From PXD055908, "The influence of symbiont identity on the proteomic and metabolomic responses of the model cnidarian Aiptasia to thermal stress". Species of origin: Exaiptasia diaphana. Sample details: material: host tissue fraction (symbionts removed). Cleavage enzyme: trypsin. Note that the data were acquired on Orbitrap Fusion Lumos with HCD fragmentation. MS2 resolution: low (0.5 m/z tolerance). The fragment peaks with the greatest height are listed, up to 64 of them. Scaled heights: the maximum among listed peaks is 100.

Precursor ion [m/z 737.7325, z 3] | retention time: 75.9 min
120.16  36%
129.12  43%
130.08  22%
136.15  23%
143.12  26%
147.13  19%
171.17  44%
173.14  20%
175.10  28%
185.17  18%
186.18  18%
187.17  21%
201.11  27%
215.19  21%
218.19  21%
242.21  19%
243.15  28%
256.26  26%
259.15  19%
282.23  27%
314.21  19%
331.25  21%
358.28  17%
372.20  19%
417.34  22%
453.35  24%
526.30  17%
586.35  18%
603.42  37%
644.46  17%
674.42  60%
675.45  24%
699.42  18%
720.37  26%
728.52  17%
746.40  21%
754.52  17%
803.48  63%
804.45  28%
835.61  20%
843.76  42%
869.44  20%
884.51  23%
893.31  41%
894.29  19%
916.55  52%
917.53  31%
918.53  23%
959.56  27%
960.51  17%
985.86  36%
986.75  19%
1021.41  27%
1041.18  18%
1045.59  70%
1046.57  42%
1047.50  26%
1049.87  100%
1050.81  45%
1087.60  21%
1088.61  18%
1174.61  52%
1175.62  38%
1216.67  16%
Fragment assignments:
1049.87  y20^2
171.17  b2
129.12  y1-H2O
843.76  y15^2
893.31  y16^2
985.86  y18^2
201.11  y2-NH3
1021.41  y19^2
959.56  y9
143.12  a2
218.19  y2
1087.60  y10
331.25  y3
314.21  y3-NH3
147.13  y1
242.21  b3
1088.61  y10 M+1
526.30  b6
644.46  y6
960.51  y9 M+1
Proposed sequence: IGAGQVEEVIKQAEDELALAK (prob. 99%)
Theoretical neutral mass: 2210.1794 Da; Explained intensity: 33%; Bonds covered: 11 of 20; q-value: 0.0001; Source protein: NADH dehydrogenase [ubiquinone] 1 alpha subcomplex subunit 5 (A0A913XGW8); Order not shown by the fragments: G4-Q5, E7-K11, A13-D15, E16-A18